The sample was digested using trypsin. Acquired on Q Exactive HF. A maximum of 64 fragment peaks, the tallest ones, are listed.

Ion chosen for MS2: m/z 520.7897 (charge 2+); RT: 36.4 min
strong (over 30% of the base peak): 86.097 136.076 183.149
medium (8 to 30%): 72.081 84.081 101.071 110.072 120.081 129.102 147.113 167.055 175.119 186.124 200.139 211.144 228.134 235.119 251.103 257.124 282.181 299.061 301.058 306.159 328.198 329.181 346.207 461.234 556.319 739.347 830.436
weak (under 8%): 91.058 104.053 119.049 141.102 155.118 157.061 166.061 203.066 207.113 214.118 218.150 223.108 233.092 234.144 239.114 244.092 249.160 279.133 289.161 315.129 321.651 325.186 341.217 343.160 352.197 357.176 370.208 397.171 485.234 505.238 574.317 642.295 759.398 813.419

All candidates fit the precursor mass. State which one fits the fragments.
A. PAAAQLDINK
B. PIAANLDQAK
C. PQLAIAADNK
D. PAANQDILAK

Choose B, PIAANLDQAK. Totals of matched b and y ions: 1 for A, 9 for B, 1 for C and 2 for D.

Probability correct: 99%
Fragment ions: {"a2": 183.149, "L/I immonium": 86.097, "y2-H2O": 200.139, "y1-H2O": 129.102, "b2": 211.144, "Q immonium": 101.071, "internal AAN": 257.124, "y3-NH3": 329.181, "K-NH3 immonium": 84.081, "y1": 147.113, "y4": 461.234, "b3": 282.181, "y3": 346.207, "y8": 830.436, "y3-H2O": 328.198, "y2": 218.150, "y5": 574.317, "internal IAAN": 370.208, "internal NLD": 343.160, "internal LDQ": 357.176, "y7": 759.398, "internal DQA": 315.129}